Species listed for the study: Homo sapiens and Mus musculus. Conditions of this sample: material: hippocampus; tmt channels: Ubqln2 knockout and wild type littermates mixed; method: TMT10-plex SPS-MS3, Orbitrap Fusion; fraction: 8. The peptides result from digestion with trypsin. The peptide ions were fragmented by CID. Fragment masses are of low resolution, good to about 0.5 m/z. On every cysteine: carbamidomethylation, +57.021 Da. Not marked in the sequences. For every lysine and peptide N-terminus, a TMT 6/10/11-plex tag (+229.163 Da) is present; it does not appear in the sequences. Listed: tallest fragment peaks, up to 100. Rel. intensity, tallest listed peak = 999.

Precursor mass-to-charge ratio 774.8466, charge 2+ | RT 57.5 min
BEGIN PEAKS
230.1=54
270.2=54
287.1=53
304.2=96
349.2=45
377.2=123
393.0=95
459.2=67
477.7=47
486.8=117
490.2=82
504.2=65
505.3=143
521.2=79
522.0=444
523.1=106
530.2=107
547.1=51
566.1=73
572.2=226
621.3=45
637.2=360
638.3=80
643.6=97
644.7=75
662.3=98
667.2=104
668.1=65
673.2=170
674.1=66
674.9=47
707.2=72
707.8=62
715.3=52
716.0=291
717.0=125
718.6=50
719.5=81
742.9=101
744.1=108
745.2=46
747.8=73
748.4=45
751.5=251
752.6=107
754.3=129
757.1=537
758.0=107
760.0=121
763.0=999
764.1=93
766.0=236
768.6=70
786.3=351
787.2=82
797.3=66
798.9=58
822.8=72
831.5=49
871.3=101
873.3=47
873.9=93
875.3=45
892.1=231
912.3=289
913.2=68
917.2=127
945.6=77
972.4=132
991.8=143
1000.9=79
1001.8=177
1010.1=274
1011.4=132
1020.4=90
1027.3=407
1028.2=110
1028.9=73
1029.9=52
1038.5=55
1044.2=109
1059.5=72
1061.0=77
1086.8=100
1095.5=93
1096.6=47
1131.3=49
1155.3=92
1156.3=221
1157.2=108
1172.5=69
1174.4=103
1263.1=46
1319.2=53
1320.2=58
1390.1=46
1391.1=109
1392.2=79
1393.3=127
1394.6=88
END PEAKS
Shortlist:
1) FQYEDDEMSR (0.99)
Elemental formula: C63[13C]4H98N15[15N]O24S; Precursor error: +1.4 ppm; Intensity explained: 26%; Bond coverage: 6 of 9; Observed mass: 1547.679 Da
Assigned peaks:
y_3: 393.0
y_4: 522.0
y_5: 637.2
y_8: 1044.2
y_9: 1172.5
b_1: 377.2
b_2: 505.3
b_4: 797.3
b_5: 912.3
b_6: 1027.3
b_7: 1156.3
y_4-H2O: 504.2
y_9-NH3: 1155.3
a_1: 349.2
prec-H2O²⁺: 766.0
y_4 iso1: 523.1
y_5 iso1: 638.3
b_5 iso1: 913.2
b_6 iso1: 1028.2
b_7 iso1: 1157.2